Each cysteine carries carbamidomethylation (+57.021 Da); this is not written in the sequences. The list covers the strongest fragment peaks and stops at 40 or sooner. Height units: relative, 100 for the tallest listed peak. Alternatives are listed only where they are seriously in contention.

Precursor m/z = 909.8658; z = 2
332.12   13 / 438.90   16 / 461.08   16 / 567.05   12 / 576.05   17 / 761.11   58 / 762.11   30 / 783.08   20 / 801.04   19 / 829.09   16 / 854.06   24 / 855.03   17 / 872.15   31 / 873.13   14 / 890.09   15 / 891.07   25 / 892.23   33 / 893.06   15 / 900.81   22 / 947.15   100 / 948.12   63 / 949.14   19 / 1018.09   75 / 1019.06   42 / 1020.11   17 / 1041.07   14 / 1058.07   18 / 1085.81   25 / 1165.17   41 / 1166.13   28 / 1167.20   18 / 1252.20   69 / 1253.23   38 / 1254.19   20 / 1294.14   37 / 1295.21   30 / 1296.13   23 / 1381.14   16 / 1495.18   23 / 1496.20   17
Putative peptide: YCDGASFAGEGQDEANK (0.99)
Calculated monoisotopic mass: 1817.7163 Da; Precursor error: +0.4 ppm; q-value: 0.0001; Measured neutral mass: 1817.717 Da
Fragment assignments: y3 (332.12), y4 (461.08), y5 (576.05), y7 (761.11), y8 (890.09), y9 (947.15), y10 (1018.09), y11 (1165.17), y12 (1252.20), y15 (1495.18), b3 (438.90), b5 (567.05), b7 (801.04), b8 (872.15), b10 (1058.07), b7-H2O (783.08), b8-H2O (854.06), parent-H2O++ (900.81), y7 iso1 (762.11), b8-H2O iso1 (855.03), b8 iso1 (873.13), y9 iso1 (948.12), y10 iso1 (1019.06), y11 iso1 (1166.13), y12 iso1 (1253.23), y15 iso1 (1496.20)

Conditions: Protease for the digest: trypsin. Fragmentation method: CID. Low-resolution MS/MS; allow 0.5 m/z on fragment masses.